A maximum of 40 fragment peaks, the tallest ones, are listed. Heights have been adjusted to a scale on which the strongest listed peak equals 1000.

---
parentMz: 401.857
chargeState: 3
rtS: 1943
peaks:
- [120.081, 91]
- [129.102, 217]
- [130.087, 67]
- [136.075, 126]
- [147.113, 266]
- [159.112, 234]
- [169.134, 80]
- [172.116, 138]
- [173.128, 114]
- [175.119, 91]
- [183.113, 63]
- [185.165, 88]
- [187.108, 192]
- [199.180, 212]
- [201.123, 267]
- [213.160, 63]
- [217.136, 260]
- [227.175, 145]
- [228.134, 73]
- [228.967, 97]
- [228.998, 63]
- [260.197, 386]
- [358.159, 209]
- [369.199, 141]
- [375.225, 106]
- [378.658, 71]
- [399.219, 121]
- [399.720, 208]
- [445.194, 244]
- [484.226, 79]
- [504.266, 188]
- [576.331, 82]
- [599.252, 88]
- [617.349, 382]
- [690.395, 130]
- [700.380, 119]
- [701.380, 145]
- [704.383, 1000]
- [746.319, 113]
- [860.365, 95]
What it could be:
1. MLVNFDDHGR (probable)
Bond coverage: 6 of 9
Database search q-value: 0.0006
Observed mass: 1202.549 Da
Peak labels:
| m/z | ion |
|---|---|
| 175.12 | y1 |
| 369.20 | y3 |
| 484.23 | y4 |
| 599.25 | y5 |
| 746.32 | y6 |
| 860.37 | y7 |
| 217.14 | a2 |
| 120.08 | Imm-F |

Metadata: Experimental condition: organism: Metallosphaera javensis and Candidatus Micrarchaeota ARM-1; material: whole cells; treatment: co-culture with symbiont ARM-1. Proteins were cut into peptides with trypsin. Peptides were fragmented with HCD and the spectra were recorded on Orbitrap Exploris 480.